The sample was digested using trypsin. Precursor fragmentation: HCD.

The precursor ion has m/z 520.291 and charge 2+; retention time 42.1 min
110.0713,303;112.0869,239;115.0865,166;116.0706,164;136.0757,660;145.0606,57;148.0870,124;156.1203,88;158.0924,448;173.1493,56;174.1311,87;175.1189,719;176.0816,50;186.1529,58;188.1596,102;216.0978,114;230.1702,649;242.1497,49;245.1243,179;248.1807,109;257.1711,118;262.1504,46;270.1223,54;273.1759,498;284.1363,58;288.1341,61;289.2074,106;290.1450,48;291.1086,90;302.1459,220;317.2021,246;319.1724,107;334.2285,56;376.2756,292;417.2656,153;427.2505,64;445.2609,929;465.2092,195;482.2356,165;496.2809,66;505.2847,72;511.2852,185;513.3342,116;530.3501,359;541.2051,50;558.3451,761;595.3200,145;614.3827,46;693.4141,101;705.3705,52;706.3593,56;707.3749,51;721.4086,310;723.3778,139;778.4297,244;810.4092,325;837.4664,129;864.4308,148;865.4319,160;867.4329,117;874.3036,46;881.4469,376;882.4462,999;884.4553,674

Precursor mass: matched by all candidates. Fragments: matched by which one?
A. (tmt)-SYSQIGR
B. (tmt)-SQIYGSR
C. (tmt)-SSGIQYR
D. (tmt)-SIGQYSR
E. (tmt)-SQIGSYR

Option B.

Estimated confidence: 99%
Interpreted peaks: 112.0869 is immonium R-NH3; 136.0757 is immonium Y; 145.0606 is GS internal; 158.0924 is y1-NH3; 175.1189 is y1; 230.1702 is cleaved tag; 242.1497 is QI internal; 245.1243 is y2-NH3; 262.1504 is y2; 289.2074 is a1; 302.1459 is y3-NH3; 317.2021 is b1; 319.1724 is y3; 417.2656 is a2; 427.2505 is b2-H2O; 445.2609 is b2; 465.2092 is y4-NH3; 482.2356 is y4; 511.2852 is precursor-H2O(2+); 530.3501 is a3; 558.3451 is b3; 595.3200 is y5; 693.4141 is a4; 705.3705 is y6-H2O; 721.4086 is b4; 723.3778 is y6; 778.4297 is b5